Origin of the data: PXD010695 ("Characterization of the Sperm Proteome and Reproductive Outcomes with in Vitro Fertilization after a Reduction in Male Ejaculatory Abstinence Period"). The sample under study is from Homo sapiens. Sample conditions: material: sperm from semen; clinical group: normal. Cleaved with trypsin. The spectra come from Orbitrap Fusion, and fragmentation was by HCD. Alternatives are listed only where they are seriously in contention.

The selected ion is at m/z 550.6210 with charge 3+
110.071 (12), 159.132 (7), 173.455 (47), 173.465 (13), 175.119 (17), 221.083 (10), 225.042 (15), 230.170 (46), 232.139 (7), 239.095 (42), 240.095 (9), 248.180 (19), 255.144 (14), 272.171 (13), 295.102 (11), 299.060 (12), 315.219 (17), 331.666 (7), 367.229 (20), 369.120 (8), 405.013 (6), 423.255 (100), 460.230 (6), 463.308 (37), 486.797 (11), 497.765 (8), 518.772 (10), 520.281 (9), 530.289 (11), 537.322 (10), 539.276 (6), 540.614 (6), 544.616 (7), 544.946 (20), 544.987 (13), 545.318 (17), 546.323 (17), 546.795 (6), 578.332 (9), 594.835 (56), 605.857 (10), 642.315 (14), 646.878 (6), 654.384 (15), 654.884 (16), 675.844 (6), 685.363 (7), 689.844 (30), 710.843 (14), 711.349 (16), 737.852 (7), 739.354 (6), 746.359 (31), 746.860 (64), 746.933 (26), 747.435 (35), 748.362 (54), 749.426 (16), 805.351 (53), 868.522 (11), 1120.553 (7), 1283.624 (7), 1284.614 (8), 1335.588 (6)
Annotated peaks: 110.071 = Imm-H | 175.119 = y1 | 230.170 = tag ion | 255.144 = y2-NH3 | 272.171 = y2 | 315.219 = y3(2+) | 367.229 = b1 | 423.255 = y5(2+) | 530.289 = b2 | 544.616 = precursor-H2O(3+) | 544.946 = precursor-NH3(3+) | 642.315 = y8(2+) | 689.844 = b7(2+) | 805.351 = b4 | 1120.553 = y7 | 1283.624 = y8
Potential peptides: {"[TMT6plex]-HYC[Carbamidomethyl]DSEK[TMT6plex]PR": 0.99}
PTMs: a TMT 6/10/11-plex tag on the N-terminus, carbamidomethylation on C3 and a TMT 6/10/11-plex tag on K7 | Molecular formula: C65[13C]8H114N18[15N]2O21S | Monoisotopic mass: 1648.8397 Da | Precursor mass error: +0.9 ppm | Backbone bonds with an ion: 6 of 8 | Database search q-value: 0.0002 | Protein match: Testin (TES, Q9UGI8) | Species: Homo sapiens